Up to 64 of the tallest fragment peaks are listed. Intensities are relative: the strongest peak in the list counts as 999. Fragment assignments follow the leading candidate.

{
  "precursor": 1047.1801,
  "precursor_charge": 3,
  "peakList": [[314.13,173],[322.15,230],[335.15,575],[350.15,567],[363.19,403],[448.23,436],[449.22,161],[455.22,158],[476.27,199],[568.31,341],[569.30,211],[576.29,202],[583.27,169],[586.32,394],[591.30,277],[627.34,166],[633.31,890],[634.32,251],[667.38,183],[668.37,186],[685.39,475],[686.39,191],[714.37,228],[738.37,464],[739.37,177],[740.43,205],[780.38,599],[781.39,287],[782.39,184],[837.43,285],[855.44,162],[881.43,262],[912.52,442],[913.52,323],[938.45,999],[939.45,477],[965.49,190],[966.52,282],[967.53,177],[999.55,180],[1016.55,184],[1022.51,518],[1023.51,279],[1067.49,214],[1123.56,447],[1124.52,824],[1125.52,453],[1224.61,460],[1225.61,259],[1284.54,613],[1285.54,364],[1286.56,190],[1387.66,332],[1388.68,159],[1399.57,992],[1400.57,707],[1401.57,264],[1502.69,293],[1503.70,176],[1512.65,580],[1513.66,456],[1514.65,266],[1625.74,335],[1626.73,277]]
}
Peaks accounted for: no ion series assigned
Match: no peptide assigned

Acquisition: organism=Homo sapiens. Sample details: strain: MCF7; material: exosomes. The spectra were recorded on Q Exactive. Expect fragment mass errors of up to 0.5 m/z.